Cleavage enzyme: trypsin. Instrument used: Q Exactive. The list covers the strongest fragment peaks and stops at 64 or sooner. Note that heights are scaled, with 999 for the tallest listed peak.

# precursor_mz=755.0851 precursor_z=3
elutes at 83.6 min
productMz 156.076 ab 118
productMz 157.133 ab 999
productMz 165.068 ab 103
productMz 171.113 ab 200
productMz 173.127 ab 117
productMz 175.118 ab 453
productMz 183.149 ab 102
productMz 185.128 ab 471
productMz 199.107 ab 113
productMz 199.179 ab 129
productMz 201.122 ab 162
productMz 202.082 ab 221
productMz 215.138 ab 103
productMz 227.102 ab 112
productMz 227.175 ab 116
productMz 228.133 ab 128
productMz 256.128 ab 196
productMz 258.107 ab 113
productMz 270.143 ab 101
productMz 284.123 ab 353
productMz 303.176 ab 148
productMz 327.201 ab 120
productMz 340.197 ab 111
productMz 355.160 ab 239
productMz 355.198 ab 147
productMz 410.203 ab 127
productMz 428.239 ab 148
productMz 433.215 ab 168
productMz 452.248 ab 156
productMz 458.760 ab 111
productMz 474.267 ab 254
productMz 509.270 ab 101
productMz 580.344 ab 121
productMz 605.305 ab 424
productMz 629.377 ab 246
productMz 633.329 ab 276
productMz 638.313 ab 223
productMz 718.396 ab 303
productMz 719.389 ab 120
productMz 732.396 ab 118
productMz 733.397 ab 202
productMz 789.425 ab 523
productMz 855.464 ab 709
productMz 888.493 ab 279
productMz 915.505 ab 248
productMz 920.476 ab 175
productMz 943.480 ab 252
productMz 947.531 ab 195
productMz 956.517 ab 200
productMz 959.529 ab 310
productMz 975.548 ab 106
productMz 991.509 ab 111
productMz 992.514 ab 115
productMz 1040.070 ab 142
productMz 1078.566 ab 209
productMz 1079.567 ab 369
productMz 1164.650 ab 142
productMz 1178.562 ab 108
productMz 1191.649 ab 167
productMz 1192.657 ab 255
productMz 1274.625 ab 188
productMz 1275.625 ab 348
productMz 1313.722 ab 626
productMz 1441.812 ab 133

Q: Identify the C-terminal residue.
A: It is arginine (R).

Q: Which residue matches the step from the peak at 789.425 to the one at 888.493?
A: gap=99.068; residue=valine (V); residue mass=99.068

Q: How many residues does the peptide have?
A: 23 amino acid residues.

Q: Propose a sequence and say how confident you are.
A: AIEGPPSAVKPSAVAVALMGIER (prob. 0.99)

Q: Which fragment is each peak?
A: 157.13 is a2, 175.12 is y1, 185.13 is b2, 256.13 is int(PSA), 284.12 is int(EGP), 355.20 is int(PSAV), 452.25 is int(PPSAV), 474.27 is y4, 580.34 is int(PPSAVK), 605.31 is y5, 718.40 is y6, 789.43 is y7, 888.49 is y8, 959.53 is y9, 975.55 is y20++, 1040.07 is y21++, 1313.72 is y13, 1441.81 is y14